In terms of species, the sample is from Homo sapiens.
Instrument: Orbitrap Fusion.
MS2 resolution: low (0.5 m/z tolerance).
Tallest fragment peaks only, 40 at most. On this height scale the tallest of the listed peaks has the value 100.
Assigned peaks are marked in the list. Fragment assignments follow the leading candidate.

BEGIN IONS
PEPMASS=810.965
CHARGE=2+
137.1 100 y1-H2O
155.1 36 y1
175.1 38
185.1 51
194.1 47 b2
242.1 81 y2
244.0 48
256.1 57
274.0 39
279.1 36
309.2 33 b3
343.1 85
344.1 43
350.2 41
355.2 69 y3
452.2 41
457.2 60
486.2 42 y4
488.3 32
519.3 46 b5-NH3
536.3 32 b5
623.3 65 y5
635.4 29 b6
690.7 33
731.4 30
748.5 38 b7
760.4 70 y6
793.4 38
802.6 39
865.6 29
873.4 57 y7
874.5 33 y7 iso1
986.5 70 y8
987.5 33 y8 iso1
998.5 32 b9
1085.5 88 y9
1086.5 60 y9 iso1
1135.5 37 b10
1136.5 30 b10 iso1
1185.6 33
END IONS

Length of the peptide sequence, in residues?
Residue count: 14.

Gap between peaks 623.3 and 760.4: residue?
The gap amounts to 137.1; the matching residue is histidine (H) at residue mass 137.1.

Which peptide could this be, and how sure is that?
GK(+8)DQVVILHHMLSK(+8)
Confidence in the match: 0.99

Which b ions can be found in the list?
b2, b3, b5, b6, b7, b9 and b10.

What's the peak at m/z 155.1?
Assignment for m/z 155.1: y1, i.e. the last residue (K), charge 1+.

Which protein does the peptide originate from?
RNA cytidine acetyltransferase (NAT10, Q9H0A0), residues 33 to 46.